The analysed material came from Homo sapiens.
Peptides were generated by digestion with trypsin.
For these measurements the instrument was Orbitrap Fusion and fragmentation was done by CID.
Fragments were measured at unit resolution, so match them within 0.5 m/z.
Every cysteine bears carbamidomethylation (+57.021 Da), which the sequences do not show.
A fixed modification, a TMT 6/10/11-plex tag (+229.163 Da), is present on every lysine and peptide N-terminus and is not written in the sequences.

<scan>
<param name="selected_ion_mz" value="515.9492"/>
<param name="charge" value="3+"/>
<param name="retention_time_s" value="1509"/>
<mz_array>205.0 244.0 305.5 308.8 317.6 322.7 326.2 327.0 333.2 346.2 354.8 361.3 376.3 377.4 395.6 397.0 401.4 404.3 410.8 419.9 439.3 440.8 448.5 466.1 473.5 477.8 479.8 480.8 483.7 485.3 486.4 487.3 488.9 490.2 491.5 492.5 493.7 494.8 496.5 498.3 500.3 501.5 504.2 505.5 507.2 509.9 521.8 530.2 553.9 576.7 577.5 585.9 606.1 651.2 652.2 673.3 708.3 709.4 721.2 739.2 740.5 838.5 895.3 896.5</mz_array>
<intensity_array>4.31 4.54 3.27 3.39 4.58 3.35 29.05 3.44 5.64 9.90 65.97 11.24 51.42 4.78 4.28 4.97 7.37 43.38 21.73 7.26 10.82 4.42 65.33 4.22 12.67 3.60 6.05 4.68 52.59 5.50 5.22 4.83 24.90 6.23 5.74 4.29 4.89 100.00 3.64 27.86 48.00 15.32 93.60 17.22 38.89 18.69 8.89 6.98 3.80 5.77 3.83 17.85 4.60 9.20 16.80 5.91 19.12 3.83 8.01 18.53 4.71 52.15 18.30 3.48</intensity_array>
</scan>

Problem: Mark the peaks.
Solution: 376.3 is y1+ +K, 504.2 is y2+ +Q, 651.2 is y3+ +M(ox), 326.2 is y3++, 708.3 is y4+ +G, 354.8 is y4++, 404.3 is y5++ +V, 652.2 is b4+, 739.2 is b5+ +S, 895.3 is b7+ +VG, 448.5 is b7++, 521.8 is b8++ +M(ox), 585.9 is b9++ +Q, 721.2 is b5-H2O+, 361.3 is b5-H2O++, 410.8 is b6-H2O++, 439.3 is b7-H2O++ or y6-NH3++, 509.9 is p-H2O+++, 377.4 is y1+ 13C, 709.4 is y4+ 13C, 896.5 is b7+ 13C

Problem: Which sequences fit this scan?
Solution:
* SATYSVGM(ox)QK, probability 99%

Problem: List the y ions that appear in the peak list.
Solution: y1, y2, y3, y4 and y5.